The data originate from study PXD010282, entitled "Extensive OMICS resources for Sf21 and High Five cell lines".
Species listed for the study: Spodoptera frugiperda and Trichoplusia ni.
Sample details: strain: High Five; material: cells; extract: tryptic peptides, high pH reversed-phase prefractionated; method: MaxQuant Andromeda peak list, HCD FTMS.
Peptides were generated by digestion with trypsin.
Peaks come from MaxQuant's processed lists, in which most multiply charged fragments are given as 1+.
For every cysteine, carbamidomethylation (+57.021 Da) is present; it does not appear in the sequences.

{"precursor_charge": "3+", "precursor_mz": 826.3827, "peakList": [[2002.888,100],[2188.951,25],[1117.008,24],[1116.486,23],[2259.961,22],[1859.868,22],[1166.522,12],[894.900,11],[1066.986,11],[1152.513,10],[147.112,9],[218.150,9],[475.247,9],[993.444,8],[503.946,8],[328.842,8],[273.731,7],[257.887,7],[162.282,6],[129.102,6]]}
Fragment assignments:
y1: 147.112
y4: 475.247
y16^2: 993.444
b17: 2002.888
y1-H2O: 129.102
Best candidate: (pyro)-QIIPGESEM(ox)NLQCNIEFDNVK
Match confidence: 50%
Close rivals: KVENEYDSESSIDVSYEDAVAK, 5%
The fragments do not clearly separate these candidates.
Precursor neutral mass: 2476.126 Da